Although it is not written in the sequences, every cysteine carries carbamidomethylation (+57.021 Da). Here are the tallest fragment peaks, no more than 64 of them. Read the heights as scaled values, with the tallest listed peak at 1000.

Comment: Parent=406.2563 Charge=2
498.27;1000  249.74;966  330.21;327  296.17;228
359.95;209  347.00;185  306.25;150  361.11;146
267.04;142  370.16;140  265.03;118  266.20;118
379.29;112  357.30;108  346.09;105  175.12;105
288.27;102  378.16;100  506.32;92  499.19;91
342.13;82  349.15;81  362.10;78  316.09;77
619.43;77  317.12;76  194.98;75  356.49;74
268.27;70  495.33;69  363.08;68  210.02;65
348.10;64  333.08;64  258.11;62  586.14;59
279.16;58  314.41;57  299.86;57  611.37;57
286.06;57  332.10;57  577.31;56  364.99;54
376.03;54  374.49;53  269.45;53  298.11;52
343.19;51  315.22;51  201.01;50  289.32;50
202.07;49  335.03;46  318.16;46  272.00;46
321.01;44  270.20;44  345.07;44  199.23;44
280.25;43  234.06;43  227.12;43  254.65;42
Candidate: no peptide assigned
Measured neutral mass: 810.498 Da

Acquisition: Derived from Drosophila melanogaster. Sample details: material: whole larvae; genotype: act-Gal4, Gal80ts > UAS-RFP; treatment: RFP-Trap pull-down of RFP alone (control); time: 18 h transgene expression; extract: RFP-Trap immunoprecipitate. Proteins were proteolysed with trypsin. The mass spectrometer used was LTQ Orbitrap Velos, with CID as the fragmentation method. Fragment masses are of low resolution, good to about 0.5 m/z.